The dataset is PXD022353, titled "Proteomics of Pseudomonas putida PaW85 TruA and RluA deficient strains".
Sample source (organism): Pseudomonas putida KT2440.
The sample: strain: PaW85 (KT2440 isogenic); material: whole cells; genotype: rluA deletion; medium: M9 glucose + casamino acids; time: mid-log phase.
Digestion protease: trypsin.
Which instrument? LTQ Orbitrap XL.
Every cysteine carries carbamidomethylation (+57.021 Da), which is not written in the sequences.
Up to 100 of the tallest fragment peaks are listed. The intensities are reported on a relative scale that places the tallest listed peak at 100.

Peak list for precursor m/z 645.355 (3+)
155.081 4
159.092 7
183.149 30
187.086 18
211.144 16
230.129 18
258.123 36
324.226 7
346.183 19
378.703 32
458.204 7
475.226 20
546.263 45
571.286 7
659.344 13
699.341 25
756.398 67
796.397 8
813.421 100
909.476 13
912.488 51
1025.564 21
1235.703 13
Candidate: AWAELQPLLVGPLAEGNR
Confidence: 99%
Could also be: n/a
Chemical formula: C88H140N24O25
Calculated mass: 1933.0421 Da
Bond coverage: 13 of 17
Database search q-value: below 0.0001
Protein's organism: Pseudomonas putida
Peak labels: internal GP = 155.08 | immonium W = 159.09 | internal PL-CO = 183.15 | internal PL = 211.14 | a(2) = 230.13 | b(2) = 258.12 | internal PLL = 324.23 | y(3) = 346.18 | y(7)^2+ = 378.70 | b(4) = 458.20 | y(4) = 475.23 | y(5) = 546.26 | b(5) = 571.29 | y(6) = 659.34 | b(6) = 699.34 | y(7) = 756.40 | b(7) = 796.40 | y(8) = 813.42 | b(8) = 909.48 | y(9) = 912.49 | y(10) = 1025.56 | y(12) = 1235.70